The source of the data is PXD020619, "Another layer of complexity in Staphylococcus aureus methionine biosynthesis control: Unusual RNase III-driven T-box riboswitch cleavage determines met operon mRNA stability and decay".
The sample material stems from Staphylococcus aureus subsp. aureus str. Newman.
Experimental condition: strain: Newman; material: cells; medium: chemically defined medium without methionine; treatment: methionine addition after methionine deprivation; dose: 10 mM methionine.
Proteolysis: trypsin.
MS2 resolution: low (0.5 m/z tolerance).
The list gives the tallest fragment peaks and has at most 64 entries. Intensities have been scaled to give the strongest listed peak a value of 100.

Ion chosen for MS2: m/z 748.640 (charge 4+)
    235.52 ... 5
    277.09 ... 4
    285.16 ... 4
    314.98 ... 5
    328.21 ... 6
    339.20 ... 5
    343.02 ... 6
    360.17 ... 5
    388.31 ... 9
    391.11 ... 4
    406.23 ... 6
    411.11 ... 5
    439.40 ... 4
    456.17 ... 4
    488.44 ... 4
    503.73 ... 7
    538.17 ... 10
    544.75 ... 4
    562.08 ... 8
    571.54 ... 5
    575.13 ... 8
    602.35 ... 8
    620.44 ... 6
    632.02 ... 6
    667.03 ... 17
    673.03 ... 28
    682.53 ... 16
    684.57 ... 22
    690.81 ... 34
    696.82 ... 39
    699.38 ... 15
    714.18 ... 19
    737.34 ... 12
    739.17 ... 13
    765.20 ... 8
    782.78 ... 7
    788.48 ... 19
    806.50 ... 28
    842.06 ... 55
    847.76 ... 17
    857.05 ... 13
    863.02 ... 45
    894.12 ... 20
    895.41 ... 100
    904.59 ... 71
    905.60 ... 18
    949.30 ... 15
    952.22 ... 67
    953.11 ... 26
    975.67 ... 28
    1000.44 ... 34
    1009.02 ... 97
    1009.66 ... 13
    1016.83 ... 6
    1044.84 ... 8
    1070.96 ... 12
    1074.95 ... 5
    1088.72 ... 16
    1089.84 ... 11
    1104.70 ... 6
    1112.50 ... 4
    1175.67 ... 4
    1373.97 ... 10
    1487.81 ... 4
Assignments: 343.02 y6^2, 388.31 b3-H2O, 406.23 b3, 488.44 y9^2, 684.57 y6, 847.76 y7, 863.02 y25^3, 894.12 b17-H2O^2 or y17-H2O^2, 904.59 y8, 905.60 y8 iso1, 952.22 b18^2, 975.67 y9, 1000.44 b19-H2O^2 or b19-NH3^2, 1009.02 b19^2, 1044.84 b20^2, 1088.72 y10, 1089.84 y10 iso1, 1373.97 b26^2
Proposed sequence: EYIPSVEAGLKDAMENGVLAGYPLIDVK
ID confidence: strong
PTMs: none | Formula: C135H215N31O43S | Protein's organism: Staphylococcus aureus | Order not shown by the fragments: E1-I3, P4-V18, P23-D26, V27-K28